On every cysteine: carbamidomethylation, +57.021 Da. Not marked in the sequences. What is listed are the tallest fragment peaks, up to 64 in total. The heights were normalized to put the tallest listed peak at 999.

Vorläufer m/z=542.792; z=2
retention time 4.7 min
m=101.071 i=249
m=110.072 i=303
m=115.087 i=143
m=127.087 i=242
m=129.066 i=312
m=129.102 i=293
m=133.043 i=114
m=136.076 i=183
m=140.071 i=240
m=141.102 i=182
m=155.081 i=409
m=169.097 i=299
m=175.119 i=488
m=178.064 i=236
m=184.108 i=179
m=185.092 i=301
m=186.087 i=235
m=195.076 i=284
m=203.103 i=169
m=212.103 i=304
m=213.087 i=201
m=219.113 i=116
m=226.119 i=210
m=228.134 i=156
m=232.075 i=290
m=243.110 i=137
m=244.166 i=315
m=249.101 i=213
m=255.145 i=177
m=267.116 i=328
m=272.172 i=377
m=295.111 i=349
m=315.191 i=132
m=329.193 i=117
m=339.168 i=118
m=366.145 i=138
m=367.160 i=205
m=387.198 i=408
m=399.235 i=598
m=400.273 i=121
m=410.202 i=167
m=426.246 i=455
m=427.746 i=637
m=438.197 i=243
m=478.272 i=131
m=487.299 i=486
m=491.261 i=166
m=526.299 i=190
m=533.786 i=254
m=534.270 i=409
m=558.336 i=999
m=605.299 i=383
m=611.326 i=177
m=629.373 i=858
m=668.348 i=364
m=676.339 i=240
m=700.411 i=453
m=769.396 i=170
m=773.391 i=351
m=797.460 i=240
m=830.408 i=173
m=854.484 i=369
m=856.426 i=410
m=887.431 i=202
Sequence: ETGPAAASKPR
Chance of being right: 0.99
Other candidates: none
PTMs: none
Elemental formula: C45H77N15O16
Calculated mass: 1083.5673 Da
Matched intensity: 46%
Cleavages seen: 9 of 10
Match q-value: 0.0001
From protein: WW domain-containing protein (CHLRE_10g421950v5, A0A2K3D995)
Residues: 664-674
Measured neutral mass: 1083.569 Da
Annotation: 127.087 GP-CO internal | 141.102 PA-CO internal | 155.081 GP internal | 169.097 PA internal | 175.119 y1 | 203.103 a2 | 213.087 b2-H2O | 226.119 GPA internal | 255.145 y2-NH3 | 272.172 y2 | 315.191 y6(2+) | 367.160 b4-H2O | 399.235 y8(2+) | 427.746 y9(2+) | 438.197 b5-H2O | 478.272 y10(2+) | 487.299 y4 | 526.299 PAAASK internal | 533.786 prec-H2O(2+) | 558.336 y5 | 629.373 y6 | 700.411 y7 | 797.460 y8 | 854.484 y9
Likely co-fragmented peptide: QTSTGGQPGPR (2+, m/z 543.27): 329.193 y3 | 426.246 y4 | 611.326 y6 | 668.348 y7 | 769.396 y8 | 856.426 y9

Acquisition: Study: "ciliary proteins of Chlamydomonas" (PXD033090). Source species: Chlamydomonas reinhardtii. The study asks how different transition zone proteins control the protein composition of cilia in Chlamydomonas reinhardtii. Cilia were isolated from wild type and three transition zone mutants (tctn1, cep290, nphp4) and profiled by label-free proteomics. Sample conditions: strain: 21gr (CC-1690, mt+); genotype: wild type; material: cilia. The protease here was trypsin. The fragmentation method was HCD, and the measurements were made on Q Exactive HF.